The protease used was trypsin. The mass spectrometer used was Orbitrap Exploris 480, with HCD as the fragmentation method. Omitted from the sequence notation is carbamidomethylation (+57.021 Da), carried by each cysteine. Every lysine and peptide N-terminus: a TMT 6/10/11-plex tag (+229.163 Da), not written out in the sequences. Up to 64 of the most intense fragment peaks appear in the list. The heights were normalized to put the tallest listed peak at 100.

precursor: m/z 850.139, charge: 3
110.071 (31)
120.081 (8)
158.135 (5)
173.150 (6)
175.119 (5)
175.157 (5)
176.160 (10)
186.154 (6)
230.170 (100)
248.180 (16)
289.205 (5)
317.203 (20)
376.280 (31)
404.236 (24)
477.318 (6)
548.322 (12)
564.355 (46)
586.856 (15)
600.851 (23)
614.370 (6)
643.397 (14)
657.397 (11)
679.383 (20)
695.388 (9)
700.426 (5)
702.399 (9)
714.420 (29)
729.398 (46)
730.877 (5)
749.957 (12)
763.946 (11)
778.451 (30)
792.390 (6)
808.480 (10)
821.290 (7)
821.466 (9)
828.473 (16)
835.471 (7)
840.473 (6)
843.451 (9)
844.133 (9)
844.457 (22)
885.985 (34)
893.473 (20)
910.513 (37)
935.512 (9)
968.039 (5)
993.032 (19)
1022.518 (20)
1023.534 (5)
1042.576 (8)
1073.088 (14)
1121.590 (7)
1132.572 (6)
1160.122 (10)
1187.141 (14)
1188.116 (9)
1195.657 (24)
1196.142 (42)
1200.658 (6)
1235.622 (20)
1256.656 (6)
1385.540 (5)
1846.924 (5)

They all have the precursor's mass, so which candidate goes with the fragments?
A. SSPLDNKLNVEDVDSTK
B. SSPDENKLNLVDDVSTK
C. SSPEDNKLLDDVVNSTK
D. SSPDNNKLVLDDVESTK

Selected: A, SSPLDNKLNVEDVDSTK.

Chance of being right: 0.99
Ion assignments:
230.170: tag ion
289.205: a1
317.203: b1
376.280: y1
404.236: b2
477.318: y2
564.355: y3
600.851: b7++
614.370: b4
657.397: b8++
679.383: y4
714.420: b9++
729.398: b5
763.946: b10++
778.451: y5
828.473: b11++
843.451: b6
844.133: parent-H2O+++
844.457: parent-NH3+++
885.985: b12++
893.473: y6
910.513: y12++
935.512: b13++
968.039: y13++
993.032: b14++
1022.518: y7
1073.088: y15++
1121.590: y8
1235.622: y9